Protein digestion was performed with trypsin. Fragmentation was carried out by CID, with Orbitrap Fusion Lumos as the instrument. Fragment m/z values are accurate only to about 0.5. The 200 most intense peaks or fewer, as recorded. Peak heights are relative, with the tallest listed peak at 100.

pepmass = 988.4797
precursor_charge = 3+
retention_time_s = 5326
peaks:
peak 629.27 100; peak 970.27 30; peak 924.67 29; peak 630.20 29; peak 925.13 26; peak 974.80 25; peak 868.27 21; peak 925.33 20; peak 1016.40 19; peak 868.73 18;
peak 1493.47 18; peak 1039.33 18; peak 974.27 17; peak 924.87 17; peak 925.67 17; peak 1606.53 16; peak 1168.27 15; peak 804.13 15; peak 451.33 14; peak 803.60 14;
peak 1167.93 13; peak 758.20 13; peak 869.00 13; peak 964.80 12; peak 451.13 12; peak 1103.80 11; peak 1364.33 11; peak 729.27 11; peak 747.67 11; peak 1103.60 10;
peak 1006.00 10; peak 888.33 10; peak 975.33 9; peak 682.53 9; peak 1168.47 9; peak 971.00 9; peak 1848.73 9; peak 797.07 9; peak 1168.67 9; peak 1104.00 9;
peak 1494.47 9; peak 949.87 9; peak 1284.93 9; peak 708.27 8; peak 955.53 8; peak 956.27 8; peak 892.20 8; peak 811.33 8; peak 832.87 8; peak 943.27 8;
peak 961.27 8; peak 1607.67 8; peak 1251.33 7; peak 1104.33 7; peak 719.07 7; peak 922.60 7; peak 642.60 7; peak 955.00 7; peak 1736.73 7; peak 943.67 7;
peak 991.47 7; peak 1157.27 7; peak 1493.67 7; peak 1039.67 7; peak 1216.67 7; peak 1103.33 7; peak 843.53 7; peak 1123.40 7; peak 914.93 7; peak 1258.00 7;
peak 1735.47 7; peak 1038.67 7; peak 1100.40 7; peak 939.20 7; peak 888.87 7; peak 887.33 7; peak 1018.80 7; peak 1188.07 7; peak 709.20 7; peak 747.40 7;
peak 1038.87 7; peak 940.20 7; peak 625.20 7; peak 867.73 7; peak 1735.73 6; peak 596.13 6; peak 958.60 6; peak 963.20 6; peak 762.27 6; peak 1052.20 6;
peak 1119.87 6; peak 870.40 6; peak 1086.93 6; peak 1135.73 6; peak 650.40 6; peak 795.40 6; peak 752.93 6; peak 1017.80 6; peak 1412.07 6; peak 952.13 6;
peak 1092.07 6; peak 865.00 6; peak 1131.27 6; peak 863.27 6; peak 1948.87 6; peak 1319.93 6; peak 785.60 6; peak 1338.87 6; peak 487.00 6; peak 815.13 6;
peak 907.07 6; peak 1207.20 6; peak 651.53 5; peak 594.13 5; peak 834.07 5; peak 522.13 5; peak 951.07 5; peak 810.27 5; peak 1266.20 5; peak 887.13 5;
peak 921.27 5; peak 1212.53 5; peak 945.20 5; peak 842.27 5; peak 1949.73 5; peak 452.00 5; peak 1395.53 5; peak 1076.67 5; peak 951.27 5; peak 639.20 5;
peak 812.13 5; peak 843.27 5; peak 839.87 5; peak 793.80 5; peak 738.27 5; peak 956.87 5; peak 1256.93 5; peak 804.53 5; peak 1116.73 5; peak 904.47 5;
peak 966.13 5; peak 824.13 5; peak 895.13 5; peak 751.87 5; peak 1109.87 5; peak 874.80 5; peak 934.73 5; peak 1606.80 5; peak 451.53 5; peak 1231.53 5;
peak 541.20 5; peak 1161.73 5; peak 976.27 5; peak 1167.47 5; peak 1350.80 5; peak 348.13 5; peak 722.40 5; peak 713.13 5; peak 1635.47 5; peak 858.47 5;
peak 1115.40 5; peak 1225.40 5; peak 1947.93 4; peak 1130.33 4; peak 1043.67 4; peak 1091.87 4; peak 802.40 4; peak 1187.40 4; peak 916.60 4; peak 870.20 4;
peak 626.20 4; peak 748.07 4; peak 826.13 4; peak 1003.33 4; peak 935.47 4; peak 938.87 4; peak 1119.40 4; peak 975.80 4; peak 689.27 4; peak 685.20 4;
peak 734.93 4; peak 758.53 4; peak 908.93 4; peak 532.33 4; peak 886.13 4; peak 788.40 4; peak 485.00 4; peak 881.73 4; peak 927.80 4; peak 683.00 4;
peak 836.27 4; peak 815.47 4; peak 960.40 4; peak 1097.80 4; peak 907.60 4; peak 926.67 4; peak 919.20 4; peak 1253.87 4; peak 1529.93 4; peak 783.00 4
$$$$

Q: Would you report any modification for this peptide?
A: Yes: a TMTpro tag on the N-terminus.

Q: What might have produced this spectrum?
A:
1) [TMTpro]-VDDEEDEDLEIELVEEEPPFLR - very high

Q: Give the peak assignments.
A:
  629.27 y(5)
  630.20 y(5)+i
  758.20 y(6)
  804.13 b(11)(2+)
  868.27 b(12)(2+)
  887.33 y(7)
  892.20 b(5)
  924.67 b(13)(2+)
  974.80 b(14)(2+)
  1016.40 y(8)
  1039.33 b(15)(2+)
  1103.80 b(16)(2+)
  1115.40 y(9)
  1168.27 b(17)(2+)
  1251.33 b(8)
  1364.33 b(9)
  1493.47 b(10)
  1606.53 b(11)
  1848.73 b(13)

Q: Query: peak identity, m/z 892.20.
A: That peak, m/z 892.20, is b(5): the first 5 residues (VDDEE), charge 1+.

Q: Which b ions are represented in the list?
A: b5, b8, b9, b10, b11, b12, b13, b14, b15, b16 and b17.

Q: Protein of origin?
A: ATP-dependent RNA helicase DHX8 (DHX8, Q14562), residues 429 to 450.

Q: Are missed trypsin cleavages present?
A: No missed sites.